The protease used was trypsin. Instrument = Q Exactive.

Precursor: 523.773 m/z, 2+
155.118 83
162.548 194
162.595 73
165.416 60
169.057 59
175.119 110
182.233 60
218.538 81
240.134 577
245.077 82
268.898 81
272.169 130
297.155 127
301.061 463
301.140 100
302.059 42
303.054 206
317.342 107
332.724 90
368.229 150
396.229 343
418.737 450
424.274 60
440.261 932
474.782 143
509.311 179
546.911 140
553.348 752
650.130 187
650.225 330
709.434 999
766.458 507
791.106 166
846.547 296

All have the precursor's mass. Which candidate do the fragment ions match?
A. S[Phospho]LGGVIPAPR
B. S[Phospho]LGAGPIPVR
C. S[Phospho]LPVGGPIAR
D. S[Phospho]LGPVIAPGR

S[Phospho]LGGVIPAPR, choice A. Matched b and y ions: 6 for A, 3 for B, 2 for C and 3 for D.

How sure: firm
What each peak is: 175.119 y1 +R; 272.169 y2 +P; 440.261 y4 +PA; 553.348 y5 +I; 709.434 y7 +GV; 766.458 y8 +G; 240.134 b3-98; 297.155 b4-98; 509.311 b6-98; 474.782 precursor-98^2+